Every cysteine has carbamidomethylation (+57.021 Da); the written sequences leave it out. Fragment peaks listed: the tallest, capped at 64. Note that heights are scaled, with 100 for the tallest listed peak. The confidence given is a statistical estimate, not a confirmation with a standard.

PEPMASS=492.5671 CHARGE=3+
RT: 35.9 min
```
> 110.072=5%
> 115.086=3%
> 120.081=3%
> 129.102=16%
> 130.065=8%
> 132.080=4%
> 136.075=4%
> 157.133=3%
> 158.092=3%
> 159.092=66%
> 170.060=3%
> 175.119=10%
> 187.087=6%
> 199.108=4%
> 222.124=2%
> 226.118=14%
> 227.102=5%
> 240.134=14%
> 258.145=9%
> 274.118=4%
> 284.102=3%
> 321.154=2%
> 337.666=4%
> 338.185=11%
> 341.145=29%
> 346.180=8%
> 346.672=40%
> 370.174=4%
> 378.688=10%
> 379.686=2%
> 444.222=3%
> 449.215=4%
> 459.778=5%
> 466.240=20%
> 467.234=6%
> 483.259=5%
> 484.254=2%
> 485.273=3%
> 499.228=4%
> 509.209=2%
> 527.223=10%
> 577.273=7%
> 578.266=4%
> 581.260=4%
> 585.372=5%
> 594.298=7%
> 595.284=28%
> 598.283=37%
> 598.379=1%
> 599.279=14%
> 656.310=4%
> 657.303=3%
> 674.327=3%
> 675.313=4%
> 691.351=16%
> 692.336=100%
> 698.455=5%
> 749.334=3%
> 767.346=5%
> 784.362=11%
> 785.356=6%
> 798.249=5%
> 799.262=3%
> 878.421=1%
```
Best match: KEPQDWPQ(deam)QYR - 0.90 / KEPQDWPQQ(deam)YR - 0.05
PTMs: deamidation on Q8; Molecular formula: C66H94N18O21; Mass error: -3.1 ppm; Protein: Melanoma-associated antigen E1 (MAGEE1, Q9HCI5); Position in protein: 924-934; Protein's organism: Homo sapiens; Residues whose order the peaks leave open: K1-E2, P3-Q4
Assignments, assuming the first: imm(Y) (136.08) | y1-NH3 (158.09) | imm(W) (159.09) | y1 (175.12) | internal-EP-CO (199.11) | internal-PQ (226.12) | internal-EP (227.10) | b2-H2O (240.13) | b2 (258.15) | y2-NH3 (321.15) | y2 (338.19) | internal-PQD (341.15) | y5^2 (346.67) | y3-NH3 (449.22) | y3 (466.24) | b4 (483.26) | internal-PQDW (527.22) | y4-H2O (577.27) | b5-NH3 (581.26) | y4 (595.28) | b5 (598.28) | y5-NH3 (675.31) | y5 (692.34) | b6 (784.36) | y6 (878.42)

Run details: Species sampled: Homo sapiens. The sample was digested using trypsin. Note that fragmentation was by HCD.